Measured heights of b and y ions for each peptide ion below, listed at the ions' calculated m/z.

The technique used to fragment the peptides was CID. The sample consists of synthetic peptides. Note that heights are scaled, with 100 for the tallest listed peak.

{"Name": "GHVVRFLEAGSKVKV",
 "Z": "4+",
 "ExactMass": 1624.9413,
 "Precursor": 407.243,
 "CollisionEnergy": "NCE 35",
 "mass_to_charge": [187.464,195.088,246.181,275.166,280.692,294.156,309.203,345.250,348.701,356.198,385.209,393.224,427.907,444.938,460.930,469.764,473.345,477.961,503.628,505.283,533.793,539.319,560.377,577.309,617.398,641.357,666.904,688.435,690.891],
 "rel": [3,27,1,3,3,10,4,37,3,3,3,19,3,24,4,28,3,100,54,9,5,3,4,3,14,3,25,3,5],
 "ann": ["y5^3","b2","y2","b5^2","y5^2","b3","y6^2","y3","b6^2","b10^3","b11^3","b4","b12^3","y12^3","b13^3","b8^2","y4","y13^3","b14^3","b9^2","b10^2","y10^2","y5","b11^2","y6","b12^2","y12^2","y7","b13^2"]}

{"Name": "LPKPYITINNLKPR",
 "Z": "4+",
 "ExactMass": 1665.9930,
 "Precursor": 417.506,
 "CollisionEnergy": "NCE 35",
 "mass_to_charge": [319.194,356.723,371.222,427.764,478.288,486.293,513.351,518.644,534.830,599.355,664.888,712.439],
 "rel": [4,8,5,7,45,8,7,100,4,3,32,1],
 "ann": ["y8^3","b6^2","y6^2","y7^2","y8^2","y12^3","y4","y13^3","y9^2","b5","y11^2","b6"]}

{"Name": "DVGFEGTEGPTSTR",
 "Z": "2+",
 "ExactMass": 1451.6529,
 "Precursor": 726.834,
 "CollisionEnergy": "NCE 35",
 "mass_to_charge": [215.103,272.124,276.167,363.199,374.185,419.193,464.246,517.741,548.235,561.299,591.275,605.257,618.321,619.786,669.320,706.304,747.363,835.347,848.411,892.368,905.432,1034.475,1090.469,1177.501,1181.543,1238.565,1278.548],
 "rel": [3,9,6,9,3,15,2,5,30,35,13,8,100,67,4,15,39,39,19,17,97,70,7,5,4,14,3],
 "ann": ["b2","b3","y2","y3","y7^2","b4","y4","y10^2","b5","y5","y11^2","b6","y6","y12^2","y13^2","b7","y7","b8","y8","b9","y9","y10","b11","b12","y11","y12","b13"]}

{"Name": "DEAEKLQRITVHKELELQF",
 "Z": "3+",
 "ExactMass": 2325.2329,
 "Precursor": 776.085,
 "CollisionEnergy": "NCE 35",
 "mass_to_charge": [245.077,294.145,316.114,407.229,445.157,485.751,522.280,536.271,542.293,571.814,573.251,592.817,622.338,642.351,649.356,678.880,686.336,710.881,756.930,814.394,820.960,839.450,877.502,895.992,906.493,941.549,960.513,970.495,1006.070,1017.055,1041.589,1043.552,1081.084,1083.579,1142.620,1283.695],
 "rel": [4,9,4,4,4,7,4,4,7,4,4,7,2,9,7,36,9,36,11,2,4,13,16,18,7,18,53,4,7,100,11,7,40,4,4,4],
 "ann": ["b2","y2","b3","y3","b4","b8^2","y8^2","y4","b9^2","y9^2","b5","b10^2","y10^2","b11^2","y5","y11^2","b6","b12^2","y12^2","b7","y13^2","b14^2","y14^2","b15^2","y7","y15^2","b16^2","b8","y16^2","b17^2","y17^2","y8","b18^2","b9","y9","b11"]}

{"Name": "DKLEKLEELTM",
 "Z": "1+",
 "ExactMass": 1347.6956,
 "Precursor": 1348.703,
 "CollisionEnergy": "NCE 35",
 "mass_to_charge": [486.256,614.351,727.435,856.477,863.454,985.520,1098.604,1199.652,1233.676],
 "rel": [10,25,20,35,15,45,100,60,15],
 "ann": ["b4","b5","b6","b7","y7","b8","b9","b10","y10"]}

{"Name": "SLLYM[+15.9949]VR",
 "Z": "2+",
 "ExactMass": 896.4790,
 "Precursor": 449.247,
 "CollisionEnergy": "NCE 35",
 "mass_to_charge": [175.119,201.123,274.187,314.207,349.189,405.731,421.223,477.271,584.286,624.306,697.370,723.375],
 "rel": [2,35,4,20,41,2,11,3,58,2,100,2],
 "ann": ["y1","b2","y2","b3","y5^2","y6^2","y3","b4","y4","b5","y5","b6"]}

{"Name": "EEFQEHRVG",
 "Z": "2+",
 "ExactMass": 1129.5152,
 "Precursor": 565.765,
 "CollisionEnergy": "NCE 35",
 "mass_to_charge": [175.108,259.092,299.159,331.209,363.188,406.161,436.722,468.268,478.715,501.244,528.249,534.219,597.310,663.262,725.369,800.321,872.437,956.422],
 "rel": [3,14,1,40,5,4,100,63,56,21,51,6,44,7,21,16,15,5],
 "ann": ["y2","b2","y5^2","y3","y6^2","b3","y7^2","y4","b7^2","y8^2","b8^2","b4","y5","b5","y6","b6","y7","b7"]}

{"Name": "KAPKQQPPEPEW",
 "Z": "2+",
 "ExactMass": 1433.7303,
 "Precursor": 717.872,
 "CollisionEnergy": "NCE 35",
 "mass_to_charge": [297.192,334.140,431.193,502.780,551.306,553.346,560.235,569.780,615.828,653.825,657.288,681.404,754.341,778.457,875.510,1004.552,1101.605,1138.553,1230.648],
 "rel": [19,2,51,9,6,4,3,3,99,3,30,6,2,35,3,100,2,59,2],
 "ann": ["b3","y2","y3","b9^2","b10^2","b5","y4","y9^2","b11^2","y11^2","y5","b6","y6","b7","b8","b9","b10","y9","b11"]}

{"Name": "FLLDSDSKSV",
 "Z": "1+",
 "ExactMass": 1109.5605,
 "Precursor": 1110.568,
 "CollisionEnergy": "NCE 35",
 "mass_to_charge": [374.244,420.245,489.271,535.272,576.303,622.304,691.330,737.331,778.362,850.415,906.457,963.499,993.489],
 "rel": [3,10,9,6,12,23,31,51,36,19,72,2,100],
 "ann": ["b3","y4","b4","y5","b5","y6","b6","y7","b7","y8","b8","y9","b9"]}

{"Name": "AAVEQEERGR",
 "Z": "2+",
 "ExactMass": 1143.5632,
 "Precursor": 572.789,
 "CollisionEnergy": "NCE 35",
 "mass_to_charge": [175.119,232.140,242.150,323.667,371.193,388.242,452.218,457.222,485.733,499.251,501.752,517.284,537.270,628.294,646.327,757.336,774.385,903.428,913.437,970.459],
 "rel": [21,21,9,4,11,100,44,49,16,14,39,59,43,15,22,24,37,11,19,35],
 "ann": ["y1","y2","b3","y5^2","b4","y3","y7^2","b8^2","b9^2","b5","y8^2","y4","y9^2","b6","y5","b7","y6","y7","b8","b9"]}

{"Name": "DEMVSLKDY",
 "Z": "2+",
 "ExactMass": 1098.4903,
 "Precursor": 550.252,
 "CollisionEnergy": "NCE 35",
 "mass_to_charge": [182.081,245.077,297.108,376.117,425.203,428.218,459.715,475.186,492.739,538.287,562.218,625.319,675.302,724.388,803.397,855.428,918.424],
 "rel": [25,35,32,44,23,11,32,49,4,15,4,100,26,45,19,33,40],
 "ann": ["y1","b2","y2","b3","y3","y7^2","b8^2","b4","y8^2","y4","b5","y5","b6","y6","b7","y7","b8"]}

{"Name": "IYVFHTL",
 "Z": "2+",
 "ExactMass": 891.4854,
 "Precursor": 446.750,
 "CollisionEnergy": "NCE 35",
 "mass_to_charge": [233.150,277.155,370.208,376.223,381.203,390.208,517.277,616.345,660.350,761.398,779.409],
 "rel": [1,46,3,8,1,2,16,100,1,2,10],
 "ann": ["y2","b2","y3","b3","b6^2","y6^2","y4","y5","b5","b6","y6"]}

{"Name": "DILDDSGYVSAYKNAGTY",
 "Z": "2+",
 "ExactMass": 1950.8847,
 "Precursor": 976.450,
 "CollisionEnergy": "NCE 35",
 "mass_to_charge": [283.129,340.150,342.202,411.187,457.229,487.733,525.230,572.256,653.325,659.288,690.825,714.338,716.310,748.339,771.360,805.852,806.878,816.389,835.389,862.394,879.373,885.913,887.426,918.936,978.441,1065.474,1073.526,1136.511,1236.589,1293.611,1299.574,1380.643,1427.669,1495.670,1541.712,1610.697,1612.749,1669.770],
 "rel": [2,4,3,2,5,2,7,6,60,8,1,2,9,7,6,2,32,65,15,31,38,100,42,2,9,22,51,23,10,13,45,10,10,6,15,8,44,16],
 "ann": ["y2","y3","b3","y4","b4","y9^2","y5","b5","y6","b6","y13^2","b13^2","b7","y14^2","b14^2","y15^2","b15^2","y7","b16^2","y16^2","b8","b17^2","y8","y17^2","b9","b10","y10","b11","y11","y12","b12","y13","b13","y14","b14","y15","b15","b16"]}

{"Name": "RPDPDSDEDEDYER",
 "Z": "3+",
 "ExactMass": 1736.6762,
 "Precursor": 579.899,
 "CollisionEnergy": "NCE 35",
 "mass_to_charge": [175.119,254.161,304.162,334.654,356.151,369.188,392.167,413.664,456.688,466.241,467.225,478.186,514.202,535.699,636.237,668.300,685.255,711.294,717.768,742.768,782.290,783.327,826.321,912.369,955.364,1027.396],
 "rel": [11,20,20,3,6,23,20,23,97,20,80,20,100,26,69,17,17,54,17,11,23,51,77,23,14,11],
 "ann": ["y1","b2","y2","b6^2","y5^2","b3","b7^2","y6^2","b8^2","b4","y3","y7^2","b9^2","y8^2","b11^2","b6","y11^2","y5","b12^2","y12^2","b13^2","b7","y6","b8","y7","b9"]}